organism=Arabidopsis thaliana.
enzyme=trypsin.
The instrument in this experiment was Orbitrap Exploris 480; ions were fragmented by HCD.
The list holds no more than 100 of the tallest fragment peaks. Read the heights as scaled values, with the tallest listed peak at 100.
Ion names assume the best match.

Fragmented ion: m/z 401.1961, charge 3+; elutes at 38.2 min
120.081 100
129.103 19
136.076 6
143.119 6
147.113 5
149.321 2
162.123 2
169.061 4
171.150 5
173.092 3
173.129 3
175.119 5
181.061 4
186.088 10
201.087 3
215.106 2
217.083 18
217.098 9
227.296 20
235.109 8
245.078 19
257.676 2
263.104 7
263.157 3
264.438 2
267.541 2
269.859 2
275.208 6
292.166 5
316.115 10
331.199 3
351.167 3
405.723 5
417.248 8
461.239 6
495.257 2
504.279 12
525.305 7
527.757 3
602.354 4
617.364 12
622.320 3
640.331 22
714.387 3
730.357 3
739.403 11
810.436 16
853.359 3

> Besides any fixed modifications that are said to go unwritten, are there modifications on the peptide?
The answer is no.

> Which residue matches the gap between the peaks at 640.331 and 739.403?
The two peaks differ by 99.072; this matches valine (V), residue mass 99.068.

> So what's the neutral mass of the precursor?
Evaluating 3 × (m/z − 1.00728) gives 1200.566 Da.

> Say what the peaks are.
120.081 is imm. F, 129.103 is y1-18, 136.076 is imm. Y, 147.113 is y1, 173.092 is internal EA-28, 201.087 is internal EA, 217.083 is internal DE-28, 235.109 is a2, 245.078 is internal DE, 263.104 is b2, 263.157 is y4^2, 275.208 is y2, 292.166 is internal YK, 316.115 is internal DEA, 405.723 is y7^2, 461.239 is y8-18^2, 525.305 is y4, 527.757 is y9^2, 622.320 is y5-18, 640.331 is y5, 739.403 is y6, 810.436 is y7

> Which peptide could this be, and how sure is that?
FDEAVDSYKK
Estimated confidence: confident

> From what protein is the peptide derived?
Hsp70-Hsp90 organizing protein 3 (HOP3, Q9STH1), residues 86 to 95; number of other genes with the same peptide: 3.

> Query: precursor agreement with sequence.
The error is +0.2 ppm, given a calculated m/z of 401.1960.

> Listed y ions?
y1, y2, y4, y5, y6, y7 and y9.